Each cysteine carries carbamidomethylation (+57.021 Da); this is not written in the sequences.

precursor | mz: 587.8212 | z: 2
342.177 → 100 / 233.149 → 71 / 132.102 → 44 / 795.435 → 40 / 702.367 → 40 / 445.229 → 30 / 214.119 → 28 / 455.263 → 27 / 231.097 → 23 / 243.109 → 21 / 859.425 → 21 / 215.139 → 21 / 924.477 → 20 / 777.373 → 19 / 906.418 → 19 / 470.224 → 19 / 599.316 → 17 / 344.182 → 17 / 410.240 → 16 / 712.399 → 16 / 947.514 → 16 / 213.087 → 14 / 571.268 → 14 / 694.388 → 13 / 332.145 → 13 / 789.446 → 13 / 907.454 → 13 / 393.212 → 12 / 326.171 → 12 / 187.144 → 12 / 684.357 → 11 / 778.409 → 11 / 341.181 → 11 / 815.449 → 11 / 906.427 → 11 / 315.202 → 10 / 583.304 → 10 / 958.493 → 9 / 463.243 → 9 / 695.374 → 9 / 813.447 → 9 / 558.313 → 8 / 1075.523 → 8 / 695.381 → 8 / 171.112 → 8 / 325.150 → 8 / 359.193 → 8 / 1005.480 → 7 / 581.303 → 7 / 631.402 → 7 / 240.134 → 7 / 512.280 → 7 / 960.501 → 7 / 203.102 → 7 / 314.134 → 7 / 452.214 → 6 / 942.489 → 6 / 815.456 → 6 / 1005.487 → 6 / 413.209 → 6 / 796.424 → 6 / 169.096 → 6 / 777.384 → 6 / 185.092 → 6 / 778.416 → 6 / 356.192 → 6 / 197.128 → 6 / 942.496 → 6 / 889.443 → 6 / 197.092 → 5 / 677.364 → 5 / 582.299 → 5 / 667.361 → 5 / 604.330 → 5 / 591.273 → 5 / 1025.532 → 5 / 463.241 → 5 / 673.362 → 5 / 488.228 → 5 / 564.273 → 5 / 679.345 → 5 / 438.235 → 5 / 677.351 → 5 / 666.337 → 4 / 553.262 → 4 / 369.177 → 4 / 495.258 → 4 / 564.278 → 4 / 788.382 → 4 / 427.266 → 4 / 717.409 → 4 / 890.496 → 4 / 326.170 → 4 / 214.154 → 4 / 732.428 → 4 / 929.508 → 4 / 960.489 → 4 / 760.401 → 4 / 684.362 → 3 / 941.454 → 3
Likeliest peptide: VNQIGSLTETL
Assignment confidence: high, 99%
Calculated monoisotopic mass: 1173.6241 Da | Mass error: +3.2 ppm | Explained intensity: 59% | Cleavages seen: 9 of 10 | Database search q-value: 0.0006 | Protein: Enolase (eno, A0A2X0U5Q7) | Organism: Schaalia odontolytica | Precursor neutral mass: 1173.628 Da | Termini: one end was not made by the enzyme | Stretches of unproven order: V1-N2
Assignments:
y1: 132.10
internal IG: 171.11
b2-17: 197.09
internal TE-28: 203.10
internal TE-18: 213.09
b2: 214.12
y2-18: 215.14
internal TE: 231.10
y2: 233.15
internal NQ: 243.11
internal TET-18: 314.13
b3-17: 325.15
internal TET: 332.15
b3: 342.18
y3-18: 344.18
internal NQI: 356.19
internal GSLT: 359.19
a4: 427.27
b4-17: 438.24
y4-18: 445.23
b4: 455.26
y4: 463.24
b5-17: 495.26
b5: 512.28
y5-18: 558.31
b6-18: 581.30
b6: 599.32
b7-18: 694.39
b7-17: 695.37
y7-18: 702.37
b7: 712.40
b8-18: 795.44
b8-17: 796.42
b8: 813.45
y8-18: 815.45
b9-18: 924.48
b9: 942.49
b10-18: 1025.53

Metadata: The biological source of the sample is Schaalia odontolytica. The study asks how association with the ultrasmall epibiont Saccharibacteria (TM7) changes its host bacterium Schaalia odontolytica XH001 and its ability to induce periodontal inflammation. Cell wall proteomes of XH001 cultures with and without the TM7 epibiont (5 biological replicates each) were compared by nanoLC-MS/MS. Conditions of this sample: material: cell wall; medium: brain heart infusion (BHI) broth; time: 24 h growth; extract: mutanolysin-released cell wall proteins. Proteolytic enzyme: trypsin. Instrument = Orbitrap Fusion.